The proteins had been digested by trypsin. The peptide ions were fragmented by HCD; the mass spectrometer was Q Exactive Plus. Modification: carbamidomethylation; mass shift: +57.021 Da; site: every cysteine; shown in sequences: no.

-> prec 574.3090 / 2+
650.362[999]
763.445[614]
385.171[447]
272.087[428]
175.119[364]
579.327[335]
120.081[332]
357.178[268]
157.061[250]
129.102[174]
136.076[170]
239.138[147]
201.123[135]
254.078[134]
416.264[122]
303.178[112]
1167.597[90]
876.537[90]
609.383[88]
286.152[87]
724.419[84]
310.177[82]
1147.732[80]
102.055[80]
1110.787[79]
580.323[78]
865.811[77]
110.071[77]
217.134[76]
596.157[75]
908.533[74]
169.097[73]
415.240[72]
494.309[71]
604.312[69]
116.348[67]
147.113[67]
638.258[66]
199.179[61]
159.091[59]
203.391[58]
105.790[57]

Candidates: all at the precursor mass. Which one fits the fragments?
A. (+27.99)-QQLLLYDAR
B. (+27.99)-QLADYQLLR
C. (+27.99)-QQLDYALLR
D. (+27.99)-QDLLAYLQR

(+27.99)-QDLLAYLQR (D). b and y ion matches: 2 for A, 2 for B, 2 for C and 10 for D.

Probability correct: 90%
Peak assignments: 136.076 immonium Y | 157.061 b1 | 175.119 y1 | 254.078 b2-H2O | 272.087 b2 | 286.152 y2-NH3 | 303.178 y2 | 357.178 a3 | 385.171 b3 | 416.264 y3 | 579.327 y4 | 650.362 y5 | 763.445 y6 | 876.537 y7